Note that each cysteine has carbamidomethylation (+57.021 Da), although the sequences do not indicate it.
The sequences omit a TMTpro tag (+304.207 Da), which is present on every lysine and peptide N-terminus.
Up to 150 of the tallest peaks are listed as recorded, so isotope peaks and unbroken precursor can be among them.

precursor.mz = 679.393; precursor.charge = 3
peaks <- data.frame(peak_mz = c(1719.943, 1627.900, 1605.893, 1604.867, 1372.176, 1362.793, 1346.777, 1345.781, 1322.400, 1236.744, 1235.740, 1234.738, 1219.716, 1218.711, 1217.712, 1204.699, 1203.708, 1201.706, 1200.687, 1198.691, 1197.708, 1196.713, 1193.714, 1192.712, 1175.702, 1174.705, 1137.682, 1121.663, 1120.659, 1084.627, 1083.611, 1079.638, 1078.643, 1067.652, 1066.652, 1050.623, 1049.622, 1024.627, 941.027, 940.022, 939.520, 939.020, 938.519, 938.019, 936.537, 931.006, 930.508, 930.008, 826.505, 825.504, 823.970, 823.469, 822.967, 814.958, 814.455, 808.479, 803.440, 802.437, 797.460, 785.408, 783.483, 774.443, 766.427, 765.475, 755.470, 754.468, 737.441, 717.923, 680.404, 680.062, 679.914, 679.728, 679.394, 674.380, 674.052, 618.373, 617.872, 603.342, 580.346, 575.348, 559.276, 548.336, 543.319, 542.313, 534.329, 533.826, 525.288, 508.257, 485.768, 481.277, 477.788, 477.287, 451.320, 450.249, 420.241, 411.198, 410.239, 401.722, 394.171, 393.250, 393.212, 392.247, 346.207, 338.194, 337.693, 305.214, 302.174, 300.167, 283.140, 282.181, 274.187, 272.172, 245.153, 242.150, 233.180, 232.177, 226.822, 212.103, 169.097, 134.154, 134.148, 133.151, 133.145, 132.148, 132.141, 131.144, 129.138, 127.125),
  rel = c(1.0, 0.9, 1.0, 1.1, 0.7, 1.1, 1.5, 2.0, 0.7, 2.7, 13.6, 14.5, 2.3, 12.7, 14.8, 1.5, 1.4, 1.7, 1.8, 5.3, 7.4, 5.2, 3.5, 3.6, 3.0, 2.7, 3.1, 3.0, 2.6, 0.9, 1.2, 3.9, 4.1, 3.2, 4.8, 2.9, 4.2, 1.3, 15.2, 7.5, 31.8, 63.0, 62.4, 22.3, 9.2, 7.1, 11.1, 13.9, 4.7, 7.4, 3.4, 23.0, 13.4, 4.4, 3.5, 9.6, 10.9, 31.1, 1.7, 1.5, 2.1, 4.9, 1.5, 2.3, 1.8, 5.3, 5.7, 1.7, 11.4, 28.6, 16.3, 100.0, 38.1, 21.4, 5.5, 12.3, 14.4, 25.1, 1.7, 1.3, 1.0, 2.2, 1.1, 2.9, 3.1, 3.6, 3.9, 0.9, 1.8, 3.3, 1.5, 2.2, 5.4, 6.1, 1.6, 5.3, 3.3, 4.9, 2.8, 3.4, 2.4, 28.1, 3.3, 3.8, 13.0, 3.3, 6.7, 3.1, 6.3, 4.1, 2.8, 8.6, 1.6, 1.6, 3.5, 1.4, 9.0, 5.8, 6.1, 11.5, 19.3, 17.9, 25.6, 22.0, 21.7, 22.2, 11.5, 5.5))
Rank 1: SPNAQPALQAVINRPR
ID confidence: confident, 99%
Backbone bonds with an ion: 12 of 15
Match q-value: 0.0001
Peak annotations: 272.17 (y2); 542.31 (y4); 754.47 (y6); 825.50 (y7); 477.29 (y8^2); 1066.65 (y9); 533.83 (y9^2); 1137.68 (y10); 1234.74 (y11); 617.87 (y11^2); 1362.79 (y12); 774.44 (y14^2); 822.97 (y15^2); 392.25 (b1); 603.34 (b3); 674.38 (b4); 802.44 (b5); 1083.61 (b8); 525.29 (y4-NH3); 737.44 (y6-NH3); 808.48 (y7-NH3); 936.54 (y8-NH3); 1049.62 (y9-NH3); 1120.66 (y10-NH3); 1217.71 (y11-NH3); 1345.78 (y12-NH3); 1627.90 (y15-NH3); 814.46 (y15-NH3^2); 785.41 (b5-NH3); 575.35 (a3); 679.39 (precursor^3); 169.10 (int(PA)); 212.10 (int(PN)); 242.15 (int(LQ)); 282.18 (int(PAL)); 283.14 (int(PNA)); 410.24 (int(QPAL)); 411.20 (int(PNAQ)); 481.28 (int(PALQA)); 580.35 (int(PALQAV)); 305.21 (whole tag); 127.13 (tag reporter); 129.14 (tag reporter); 131.14 (tag reporter); 132.14 (tag reporter); 132.15 (tag reporter); 133.15 (tag reporter); 133.15 (tag reporter); 134.15 (tag reporter); 134.15 (tag reporter); 393.25 (b1 13C); 477.79 (y8^2 13C); 534.33 (y9^2 13C); 543.32 (y4 13C); 618.37 (y11^2 13C); 755.47 (y6 13C); 803.44 (b5 13C); 814.96 (y15-NH3^2 13C); 823.47 (y15^2 13C); 823.97 (y15^2 13C2); 826.51 (y7 13C); 1050.62 (y9-NH3 13C); 1067.65 (y9 13C); 1121.66 (y10-NH3 13C); 1218.71 (y11-NH3 13C); 1219.72 (y11-NH3 13C2); 1235.74 (y11 13C); 1236.74 (y11 13C2); 1346.78 (y12-NH3 13C)

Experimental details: Digestion of the proteins employed trypsin. Analysis was carried out on Orbitrap Fusion Lumos.